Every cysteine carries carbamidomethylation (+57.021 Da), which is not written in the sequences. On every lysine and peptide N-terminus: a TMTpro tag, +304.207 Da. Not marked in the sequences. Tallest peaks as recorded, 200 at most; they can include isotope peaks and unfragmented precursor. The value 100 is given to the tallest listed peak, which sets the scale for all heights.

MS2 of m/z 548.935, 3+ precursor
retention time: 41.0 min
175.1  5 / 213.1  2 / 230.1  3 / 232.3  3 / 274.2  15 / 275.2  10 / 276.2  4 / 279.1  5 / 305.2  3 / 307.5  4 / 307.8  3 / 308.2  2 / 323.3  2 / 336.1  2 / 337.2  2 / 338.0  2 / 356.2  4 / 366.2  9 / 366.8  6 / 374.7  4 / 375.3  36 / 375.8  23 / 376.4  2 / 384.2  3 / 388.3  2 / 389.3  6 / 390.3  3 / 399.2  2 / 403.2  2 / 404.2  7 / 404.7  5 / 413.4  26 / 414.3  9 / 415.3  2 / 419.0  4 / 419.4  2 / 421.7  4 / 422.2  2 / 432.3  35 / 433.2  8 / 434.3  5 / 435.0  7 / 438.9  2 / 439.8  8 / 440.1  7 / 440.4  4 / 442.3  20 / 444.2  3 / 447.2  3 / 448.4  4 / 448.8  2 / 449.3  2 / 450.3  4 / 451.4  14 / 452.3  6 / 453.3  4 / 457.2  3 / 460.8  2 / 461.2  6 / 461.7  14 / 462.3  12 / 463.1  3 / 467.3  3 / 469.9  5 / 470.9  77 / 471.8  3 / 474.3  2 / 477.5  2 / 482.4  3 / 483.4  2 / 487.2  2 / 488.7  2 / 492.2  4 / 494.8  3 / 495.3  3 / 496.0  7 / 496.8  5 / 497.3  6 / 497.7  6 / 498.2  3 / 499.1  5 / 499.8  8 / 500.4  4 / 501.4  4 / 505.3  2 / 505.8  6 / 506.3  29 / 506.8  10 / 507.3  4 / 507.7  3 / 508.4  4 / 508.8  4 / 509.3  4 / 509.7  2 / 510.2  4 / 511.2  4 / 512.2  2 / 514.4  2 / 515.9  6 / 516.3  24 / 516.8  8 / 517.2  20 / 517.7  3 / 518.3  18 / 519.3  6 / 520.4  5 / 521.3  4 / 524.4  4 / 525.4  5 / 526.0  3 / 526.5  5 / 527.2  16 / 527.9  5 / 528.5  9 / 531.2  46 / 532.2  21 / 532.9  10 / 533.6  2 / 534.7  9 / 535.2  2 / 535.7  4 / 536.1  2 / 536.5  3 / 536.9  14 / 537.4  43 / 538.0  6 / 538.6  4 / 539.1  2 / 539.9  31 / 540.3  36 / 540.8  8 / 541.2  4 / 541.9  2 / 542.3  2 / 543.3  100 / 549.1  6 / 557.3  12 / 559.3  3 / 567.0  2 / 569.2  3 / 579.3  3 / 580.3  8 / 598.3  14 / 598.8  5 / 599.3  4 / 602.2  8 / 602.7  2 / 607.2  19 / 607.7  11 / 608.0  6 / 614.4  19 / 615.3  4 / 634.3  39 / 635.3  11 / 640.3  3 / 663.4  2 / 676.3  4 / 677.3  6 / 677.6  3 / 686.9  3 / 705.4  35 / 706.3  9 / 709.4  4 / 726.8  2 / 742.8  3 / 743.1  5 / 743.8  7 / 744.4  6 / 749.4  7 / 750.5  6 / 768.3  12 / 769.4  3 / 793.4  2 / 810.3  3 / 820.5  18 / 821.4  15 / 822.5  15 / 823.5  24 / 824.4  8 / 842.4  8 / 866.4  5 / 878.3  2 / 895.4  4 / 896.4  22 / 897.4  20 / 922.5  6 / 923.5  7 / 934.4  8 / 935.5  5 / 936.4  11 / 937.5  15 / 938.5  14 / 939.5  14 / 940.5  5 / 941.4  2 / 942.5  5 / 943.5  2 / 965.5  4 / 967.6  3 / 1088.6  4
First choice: HN(deam)GPNDASDGTVR - 98%
Mods: deamidation on N2; Calculated mass: 1643.7824 Da; Bond coverage: 10 of 12; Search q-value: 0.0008; From protein: Heterogeneous nuclear ribonucleoprotein H3 (HNRNPH3, P31942); Protein's organism: Homo sapiens; Neutral mass: 1643.783 Da; Residues whose order the peaks leave open: P4-N5, S8-D9
Identified fragments:
| m/z | ion |
|---|---|
| 543.3 | precursor-H2O³⁺ |
| 470.9 | b6²⁺ |
| 634.3 | y6 |
| 540.3 | b2-NH3 |
| 375.3 | y3 |
| 705.4 | y7 |
| 432.3 | y4 |
| 506.3 | b7²⁺ |
| 413.4 | b5²⁺ |
| 516.3 | y10²⁺ |
| 442.3 | b1 |
| 607.2 | b9²⁺ |
| 614.4 | b3 |
| 820.5 | y8 |
| 274.2 | y2 |
| 598.3 | b9-H2O²⁺ |
| 461.7 | b6-H2O²⁺ |
| 557.3 | b2 |
| 635.3 | y6+i |
| 706.3 | y7+i |
| 602.2 | y12²⁺ |
| 433.2 | y4+i |
| 175.1 | y1 |
| 615.3 | b3+i |
| 1088.6 | y11 |

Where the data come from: The sample was prepared from Homo sapiens. Recorded for this sample: material: cultured cells; extract: OOPS interface (RNA-bound proteins); mixed conditions: mesothelioma patient-derived cell lines 7T, 8T, 13T and healthy primary control cells. The peptides result from digestion with trypsin. The peptide ions were fragmented by CID; the mass spectrometer was Orbitrap Fusion Lumos. Low-resolution MS/MS; allow 0.5 m/z on fragment masses.